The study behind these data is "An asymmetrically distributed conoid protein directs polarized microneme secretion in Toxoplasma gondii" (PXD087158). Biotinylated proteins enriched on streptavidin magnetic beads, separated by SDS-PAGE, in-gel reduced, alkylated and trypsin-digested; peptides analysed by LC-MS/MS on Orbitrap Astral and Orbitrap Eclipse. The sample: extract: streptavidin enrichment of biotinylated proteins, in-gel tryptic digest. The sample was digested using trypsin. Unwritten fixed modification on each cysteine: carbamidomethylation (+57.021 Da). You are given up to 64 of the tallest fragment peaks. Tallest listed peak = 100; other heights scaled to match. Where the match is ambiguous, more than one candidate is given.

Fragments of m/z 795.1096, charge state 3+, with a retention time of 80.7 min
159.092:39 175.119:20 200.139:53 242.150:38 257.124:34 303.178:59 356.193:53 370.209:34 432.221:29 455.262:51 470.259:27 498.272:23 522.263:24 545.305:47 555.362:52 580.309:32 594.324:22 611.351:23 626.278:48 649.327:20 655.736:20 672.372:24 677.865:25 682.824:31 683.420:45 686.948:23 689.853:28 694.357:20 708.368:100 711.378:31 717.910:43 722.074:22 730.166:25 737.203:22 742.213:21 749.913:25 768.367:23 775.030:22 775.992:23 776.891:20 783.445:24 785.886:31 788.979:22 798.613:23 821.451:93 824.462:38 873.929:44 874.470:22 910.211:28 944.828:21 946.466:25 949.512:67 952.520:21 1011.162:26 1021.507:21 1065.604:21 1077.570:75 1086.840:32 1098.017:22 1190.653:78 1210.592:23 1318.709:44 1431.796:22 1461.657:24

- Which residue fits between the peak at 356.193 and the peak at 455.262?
  The gap equals 99.069 and corresponds to valine (V), which has a residue mass of 99.068.

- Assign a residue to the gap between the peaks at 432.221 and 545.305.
  The gap amounts to 113.084; the matching residue is leucine or isoleucine (L/I) at residue mass 113.084.

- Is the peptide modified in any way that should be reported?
  None to report.

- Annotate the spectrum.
  175.119 [y1], 303.178 [y2], 432.221 [y3], 545.305 [y4], 708.368 [y5], 821.451 [y6], 949.512 [y7], 1077.570 [y8], 1190.653 [y9], 1318.709 [y10], 1431.796 [y11], 356.193 [b3], 455.262 [b4], 711.378 [b6], 824.462 [b7], 952.520 [b8], 1065.604 [b9], 694.357 [b6-NH3], 200.139 [a2], 242.150 [int(LQ)], 257.124 [int(QQ)], 370.209 [int(QQL)]

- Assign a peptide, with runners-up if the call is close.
  NLQVQQLQLQIQQLYLEQR, probability 0.99